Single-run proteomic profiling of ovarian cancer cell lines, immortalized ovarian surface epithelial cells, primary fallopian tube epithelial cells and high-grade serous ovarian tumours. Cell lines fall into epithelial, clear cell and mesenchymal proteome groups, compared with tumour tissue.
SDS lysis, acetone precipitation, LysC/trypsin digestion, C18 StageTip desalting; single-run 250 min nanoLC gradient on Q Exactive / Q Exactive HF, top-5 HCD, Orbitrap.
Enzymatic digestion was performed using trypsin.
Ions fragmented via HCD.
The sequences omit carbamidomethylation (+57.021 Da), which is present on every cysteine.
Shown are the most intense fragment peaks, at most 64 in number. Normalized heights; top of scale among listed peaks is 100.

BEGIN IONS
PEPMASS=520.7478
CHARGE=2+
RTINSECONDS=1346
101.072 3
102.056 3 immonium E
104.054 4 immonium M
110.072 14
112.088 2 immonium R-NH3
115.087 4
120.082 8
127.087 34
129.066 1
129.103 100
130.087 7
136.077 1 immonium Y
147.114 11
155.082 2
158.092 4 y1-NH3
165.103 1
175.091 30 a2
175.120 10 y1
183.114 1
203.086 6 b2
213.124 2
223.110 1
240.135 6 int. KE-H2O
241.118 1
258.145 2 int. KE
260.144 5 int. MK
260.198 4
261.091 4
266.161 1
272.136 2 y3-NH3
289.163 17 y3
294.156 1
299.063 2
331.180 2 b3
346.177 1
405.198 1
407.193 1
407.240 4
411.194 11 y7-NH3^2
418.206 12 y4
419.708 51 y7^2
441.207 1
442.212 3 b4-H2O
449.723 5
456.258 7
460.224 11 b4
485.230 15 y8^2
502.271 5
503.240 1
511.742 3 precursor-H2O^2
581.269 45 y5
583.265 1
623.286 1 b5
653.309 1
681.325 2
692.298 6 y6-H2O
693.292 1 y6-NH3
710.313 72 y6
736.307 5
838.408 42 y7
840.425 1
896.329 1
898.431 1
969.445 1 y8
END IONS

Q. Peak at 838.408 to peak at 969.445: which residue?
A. For a gap of 131.037, the match is methionine (M), with residue mass 131.040.

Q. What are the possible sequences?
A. AMKEYEGGR - 99%

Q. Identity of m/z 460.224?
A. The ion observed at m/z 460.224 is b4. It represents the first 4 residues (AMKE), charge 1+.

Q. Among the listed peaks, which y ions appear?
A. y1, y3, y4, y5, y6, y7 and y8.

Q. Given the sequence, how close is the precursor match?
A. Expected m/z 520.7451; deviation +5.2 ppm.